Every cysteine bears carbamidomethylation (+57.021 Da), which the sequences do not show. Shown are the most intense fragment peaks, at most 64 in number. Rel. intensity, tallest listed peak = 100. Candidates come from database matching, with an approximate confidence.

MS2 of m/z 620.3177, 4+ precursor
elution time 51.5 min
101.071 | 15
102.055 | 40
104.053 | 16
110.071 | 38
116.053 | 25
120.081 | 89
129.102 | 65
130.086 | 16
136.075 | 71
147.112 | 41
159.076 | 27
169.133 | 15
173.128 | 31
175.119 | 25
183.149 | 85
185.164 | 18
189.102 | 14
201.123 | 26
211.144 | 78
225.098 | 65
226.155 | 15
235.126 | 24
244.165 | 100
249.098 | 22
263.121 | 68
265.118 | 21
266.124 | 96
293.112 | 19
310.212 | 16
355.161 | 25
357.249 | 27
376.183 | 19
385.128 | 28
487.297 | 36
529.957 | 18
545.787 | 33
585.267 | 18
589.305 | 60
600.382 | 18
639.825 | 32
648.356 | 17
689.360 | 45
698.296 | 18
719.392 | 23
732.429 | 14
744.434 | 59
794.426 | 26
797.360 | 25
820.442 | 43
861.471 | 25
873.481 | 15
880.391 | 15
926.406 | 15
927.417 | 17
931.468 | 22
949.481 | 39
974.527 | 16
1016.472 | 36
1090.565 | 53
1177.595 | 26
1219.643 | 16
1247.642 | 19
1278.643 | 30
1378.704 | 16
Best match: YETTIRPICLPCTEGSIQALR
Confidence in the match: 0.90
Calculated mass: 2477.2407 Da | Mass error: +0.4 ppm | Explained intensity: 17% | Bond coverage: 8 of 20 | Observed mass: 2477.242 Da
Assignments: Imm-Y at 136.075 | y7 at 744.434 | Imm-E at 102.055 | y4 at 487.297 | y1 at 175.119 | a2 at 265.118 | b2 at 293.112 | b10 at 1247.642 | y5 at 600.382 | b8 at 974.527 | a10 at 1219.643 | y8 at 873.481 | Imm-Q at 101.071

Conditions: Enzyme: trypsin. Instrument: Q Exactive HF-X.